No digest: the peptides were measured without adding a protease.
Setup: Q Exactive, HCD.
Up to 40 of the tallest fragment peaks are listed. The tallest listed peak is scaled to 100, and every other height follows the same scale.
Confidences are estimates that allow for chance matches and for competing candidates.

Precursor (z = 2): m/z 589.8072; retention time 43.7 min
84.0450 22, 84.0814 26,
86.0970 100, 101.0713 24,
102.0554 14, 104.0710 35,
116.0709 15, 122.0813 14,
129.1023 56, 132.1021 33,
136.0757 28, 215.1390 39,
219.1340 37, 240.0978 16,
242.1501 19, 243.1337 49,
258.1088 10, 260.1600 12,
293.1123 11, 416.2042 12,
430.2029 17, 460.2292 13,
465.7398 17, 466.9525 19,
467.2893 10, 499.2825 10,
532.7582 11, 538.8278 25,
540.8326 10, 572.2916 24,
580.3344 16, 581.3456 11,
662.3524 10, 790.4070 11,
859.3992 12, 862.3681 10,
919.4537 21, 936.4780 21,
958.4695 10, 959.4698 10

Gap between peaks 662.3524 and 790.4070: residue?
The residue matching the gap of 128.0546 is glutamine (Q), residue mass 128.0586.

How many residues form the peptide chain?
9 residues long.

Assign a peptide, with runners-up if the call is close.
* LEKQYQEQL [high, 99%]

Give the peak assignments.
84.0450 E-H2O immonium, 84.0814 K-NH3 immonium, 86.0970 L/I immonium, 101.0713 Q immonium, 102.0554 E immonium, 132.1021 y1, 136.0757 Y immonium, 215.1390 a2, 240.0978 internal-QE-H2O, 242.1501 y2-H2O, 243.1337 b2, 258.1088 internal-QE, 260.1600 y2, 460.2292 b7 2+, 499.2825 b4, 662.3524 b5, 790.4070 b6, 919.4537 b7, 936.4780 y7

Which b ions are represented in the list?
b2, b4, b5, b6 and b7.